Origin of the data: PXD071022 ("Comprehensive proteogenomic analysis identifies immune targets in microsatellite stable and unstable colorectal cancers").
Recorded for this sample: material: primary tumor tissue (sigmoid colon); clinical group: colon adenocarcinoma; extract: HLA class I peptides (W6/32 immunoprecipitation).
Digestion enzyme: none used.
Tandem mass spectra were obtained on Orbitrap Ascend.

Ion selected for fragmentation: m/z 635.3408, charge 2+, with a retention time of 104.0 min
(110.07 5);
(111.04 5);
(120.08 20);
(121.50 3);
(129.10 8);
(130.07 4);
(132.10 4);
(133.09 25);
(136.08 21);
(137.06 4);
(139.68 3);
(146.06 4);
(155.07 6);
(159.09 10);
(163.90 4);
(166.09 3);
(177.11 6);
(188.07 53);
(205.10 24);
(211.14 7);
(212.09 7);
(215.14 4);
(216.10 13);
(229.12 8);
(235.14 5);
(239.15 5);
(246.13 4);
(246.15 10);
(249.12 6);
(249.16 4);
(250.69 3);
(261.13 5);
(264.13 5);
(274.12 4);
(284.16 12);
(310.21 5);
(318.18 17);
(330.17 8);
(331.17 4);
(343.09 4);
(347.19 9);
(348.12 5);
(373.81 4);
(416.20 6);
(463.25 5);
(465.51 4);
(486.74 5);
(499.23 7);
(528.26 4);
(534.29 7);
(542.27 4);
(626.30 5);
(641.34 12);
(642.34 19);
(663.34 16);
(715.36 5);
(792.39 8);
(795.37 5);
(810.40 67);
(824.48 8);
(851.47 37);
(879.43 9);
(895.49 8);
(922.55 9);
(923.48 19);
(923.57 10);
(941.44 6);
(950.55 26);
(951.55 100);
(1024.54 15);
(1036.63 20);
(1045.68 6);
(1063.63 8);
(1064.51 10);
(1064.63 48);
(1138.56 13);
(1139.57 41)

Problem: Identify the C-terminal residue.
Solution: Leucine or isoleucine, written L/I.

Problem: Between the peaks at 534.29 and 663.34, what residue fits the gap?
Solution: The observed gap, 129.05, agrees with the residue mass of glutamate (E), 129.04.

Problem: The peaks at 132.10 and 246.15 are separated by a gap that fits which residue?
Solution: The spacing of 114.05 matches asparagine (N), whose residue mass is 114.04.

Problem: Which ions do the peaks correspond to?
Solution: 132.10 -> y1 +I, 246.15 -> y2 +N, 347.19 -> y3 +T, 534.29 -> b4, 663.34 -> b5 +E, 810.40 -> b6 +F, 923.48 -> b7 +I, 1024.54 -> b8 +T, 1138.56 -> b9 +N, 229.12 -> y2-NH3, 330.17 -> y3-NH3, 792.39 -> b6-H2O, 895.49 -> a7, 120.08 -> immonium F, 136.08 -> immonium Y

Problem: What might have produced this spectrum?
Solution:
  KYLEEFITNI	confident, 99%

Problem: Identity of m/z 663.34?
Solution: At m/z 663.34: b5, corresponding to the first 5 residues (KYLEE), charge 1+.